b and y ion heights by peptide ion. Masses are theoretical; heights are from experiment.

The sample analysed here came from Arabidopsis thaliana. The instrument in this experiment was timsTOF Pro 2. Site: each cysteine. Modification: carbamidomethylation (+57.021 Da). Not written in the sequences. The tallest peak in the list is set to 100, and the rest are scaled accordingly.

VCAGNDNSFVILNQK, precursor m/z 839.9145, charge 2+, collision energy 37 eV
260.106(46.2) b2
388.165(83.3) b4
389.214(70.5) y3
502.208(66.5) b5
502.298(100.0) y4
615.382(80.9) y5
617.235(30.6) b6
714.451(45.7) y6
731.278(66.5) b7
818.310(11.0) b8
861.519(40.5) y7
948.551(26.6) y8
965.378(12.1) b9
1062.594(39.9) y9
1064.447(15.0) b10
1177.531(34.1) b11
1177.621(39.9) y10
1290.615(11.0) b12
1348.686(59.5) y12
1419.723(49.7) y13

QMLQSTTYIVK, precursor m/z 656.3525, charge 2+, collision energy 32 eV
359.265(56.5) y3
373.190(100.0) b3
522.329(57.2) y4
623.376(14.5) y5
724.424(92.4) y6
811.456(63.4) y7
939.515(25.5) y8
953.440(37.2) b8
1052.599(39.3) y9
1183.639(6.2) y10

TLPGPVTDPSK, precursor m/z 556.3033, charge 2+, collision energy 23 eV
331.198(76.7) y3
547.272(81.2) y5
743.393(42.1) y7
781.409(83.6) b8
800.415(59.8) y8
897.468(100.0) y9